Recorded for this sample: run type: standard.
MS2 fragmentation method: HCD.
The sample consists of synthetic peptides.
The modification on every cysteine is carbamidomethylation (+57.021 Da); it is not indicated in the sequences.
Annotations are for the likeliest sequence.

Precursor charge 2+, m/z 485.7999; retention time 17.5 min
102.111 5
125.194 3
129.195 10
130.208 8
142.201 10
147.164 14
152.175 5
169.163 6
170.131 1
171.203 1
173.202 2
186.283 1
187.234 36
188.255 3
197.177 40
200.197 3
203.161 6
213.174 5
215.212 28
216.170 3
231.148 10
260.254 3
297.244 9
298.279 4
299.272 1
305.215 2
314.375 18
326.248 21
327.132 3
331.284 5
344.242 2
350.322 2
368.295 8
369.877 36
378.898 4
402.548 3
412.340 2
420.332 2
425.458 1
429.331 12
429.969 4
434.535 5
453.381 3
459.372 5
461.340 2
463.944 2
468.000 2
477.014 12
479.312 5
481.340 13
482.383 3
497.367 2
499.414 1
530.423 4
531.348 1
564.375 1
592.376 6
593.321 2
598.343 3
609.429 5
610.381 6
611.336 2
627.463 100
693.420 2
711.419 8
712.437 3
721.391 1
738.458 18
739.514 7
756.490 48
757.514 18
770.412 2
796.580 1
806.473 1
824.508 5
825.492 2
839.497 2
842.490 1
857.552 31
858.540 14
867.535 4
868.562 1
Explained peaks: y6-NH3 610.381, y7-H2O 738.458, y8-H2O 839.497, b8-H2O 806.473
Match: LTEPAKAIK - toss-up